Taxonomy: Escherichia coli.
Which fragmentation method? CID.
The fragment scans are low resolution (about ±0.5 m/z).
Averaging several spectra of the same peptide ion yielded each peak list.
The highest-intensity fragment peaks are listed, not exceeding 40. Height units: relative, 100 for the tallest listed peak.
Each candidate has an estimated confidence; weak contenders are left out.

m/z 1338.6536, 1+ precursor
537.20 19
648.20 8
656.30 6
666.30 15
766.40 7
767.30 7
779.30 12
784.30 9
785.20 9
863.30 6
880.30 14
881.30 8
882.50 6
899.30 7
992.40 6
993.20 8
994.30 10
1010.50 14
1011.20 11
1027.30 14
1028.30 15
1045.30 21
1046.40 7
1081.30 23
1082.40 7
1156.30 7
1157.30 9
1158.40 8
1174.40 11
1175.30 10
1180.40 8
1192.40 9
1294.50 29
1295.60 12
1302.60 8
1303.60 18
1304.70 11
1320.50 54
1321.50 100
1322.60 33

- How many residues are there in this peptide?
  The peptide has 12 residues.

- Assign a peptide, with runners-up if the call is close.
  TGVSNTLENEFK
ID confidence: confident
Runners-up: n/a

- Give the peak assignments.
  537.20 -> y4 | 666.30 -> y5 | 779.30 -> y6 | 784.30 -> b8-H2O | 880.30 -> y7 | 881.30 -> y7 iso1 | 994.30 -> y8 | 1027.30 -> b10-H2O | 1045.30 -> b10 | 1046.40 -> b10 iso1 | 1081.30 -> y9 | 1082.40 -> y9 iso1 | 1174.40 -> b11-H2O | 1175.30 -> b11-H2O iso1 | 1180.40 -> y10 | 1192.40 -> b11 | 1320.50 -> precursor-H2O | 1321.50 -> precursor-NH3

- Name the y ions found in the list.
  y4, y5, y6, y7, y8, y9 and y10.

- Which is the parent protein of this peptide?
  Chaperone protein Skp (skp, P0AEU7), residues 40 to 51.

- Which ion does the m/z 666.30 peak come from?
  The ion observed at m/z 666.30 is y5. It represents the last 5 residues (ENEFK), charge 1+.

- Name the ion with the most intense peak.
  m/z 1321.50: precursor-NH3, the whole peptide after loss of ammonia.